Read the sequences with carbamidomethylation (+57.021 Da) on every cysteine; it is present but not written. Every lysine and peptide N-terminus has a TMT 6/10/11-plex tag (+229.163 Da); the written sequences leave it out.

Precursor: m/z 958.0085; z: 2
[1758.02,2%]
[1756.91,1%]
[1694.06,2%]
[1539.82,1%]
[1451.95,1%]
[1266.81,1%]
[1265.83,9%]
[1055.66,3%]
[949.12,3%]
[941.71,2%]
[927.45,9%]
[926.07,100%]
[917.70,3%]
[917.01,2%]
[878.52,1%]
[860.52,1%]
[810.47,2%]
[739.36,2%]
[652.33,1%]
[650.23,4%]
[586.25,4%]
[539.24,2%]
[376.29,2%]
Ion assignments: y1 +K = 376.29 | y2 +Y = 539.24 | y5 +ASL = 810.47 | y7 +NM = 1055.66 | y9 +PI = 1265.83 | b4 = 650.23 | b6 +PI = 860.52 | b12 = 1539.82 | precursor-H2O++ = 949.12 | y9 isotope = 1266.81
Interpretation: SM[Oxidation]GEPINMASLYK
Conf.: secure, 99%
Other possibilities: none found
Mods: oxidation on M2 | Chemical formula: C78[13C]8H141N17[15N]2O25S2 | Monoisotopic mass: 1913.9997 Da | Precursor error: +1.5 ppm | Bonds covered: 5 of 12 | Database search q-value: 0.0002 | Protein match: Membrane carrier 4 (PAPYR_9238, M4QWA2) | Taxon: Paratrimastix pyriformis | Measured neutral mass: 1914.002 Da | Residues the ladder does not order: S1-E4, P5-I6, N7-M8, A9-L11

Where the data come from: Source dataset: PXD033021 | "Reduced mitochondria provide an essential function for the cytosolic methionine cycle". The sample is from Paratrimastix pyriformis. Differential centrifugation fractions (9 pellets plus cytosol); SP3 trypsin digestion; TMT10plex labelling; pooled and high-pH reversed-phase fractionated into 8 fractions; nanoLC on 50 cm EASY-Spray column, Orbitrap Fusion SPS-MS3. Recorded for this sample: material: cells; tmt channels: differential centrifugation subcellular fractions (LOPIT). Enzyme used for proteolysis: trypsin. MS instrument: Orbitrap Fusion | fragmentation: CID. Fragment tolerance: 0.5 m/z.